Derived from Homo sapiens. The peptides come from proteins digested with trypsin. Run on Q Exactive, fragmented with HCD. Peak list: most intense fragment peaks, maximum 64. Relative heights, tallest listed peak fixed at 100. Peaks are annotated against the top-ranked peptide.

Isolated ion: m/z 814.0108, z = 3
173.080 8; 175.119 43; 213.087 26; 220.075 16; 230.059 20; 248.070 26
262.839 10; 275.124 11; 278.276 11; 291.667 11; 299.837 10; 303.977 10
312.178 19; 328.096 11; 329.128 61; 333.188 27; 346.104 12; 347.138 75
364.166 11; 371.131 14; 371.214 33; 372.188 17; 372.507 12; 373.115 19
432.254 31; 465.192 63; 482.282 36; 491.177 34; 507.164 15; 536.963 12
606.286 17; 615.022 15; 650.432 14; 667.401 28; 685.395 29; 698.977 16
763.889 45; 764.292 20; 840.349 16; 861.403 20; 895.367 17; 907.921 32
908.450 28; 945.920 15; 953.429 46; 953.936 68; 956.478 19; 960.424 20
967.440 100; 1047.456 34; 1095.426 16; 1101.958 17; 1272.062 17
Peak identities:
y1 175.119
a2 220.075
b2-18 230.059
b2 248.070
y2 312.178
b3-18 329.128
b3 347.138
internal EGKG 372.188
internal C[Carbamidomethyl]PD 373.115
y4 482.282
internal PDYD 491.177
b4 507.164
y6 667.401
internal PDYDLC[Carbamidomethyl] 764.292
y8 956.478
y16^2+ 967.440
y17^2+ 1047.456
Match: C[Carbamidomethyl]SVC[Carbamidomethyl]PDYDLC[Carbamidomethyl]S[Formyl]VC[Carbamidomethyl]EGKGLHR
Match probability: 0.35
Neutral mass: 2439.011 Da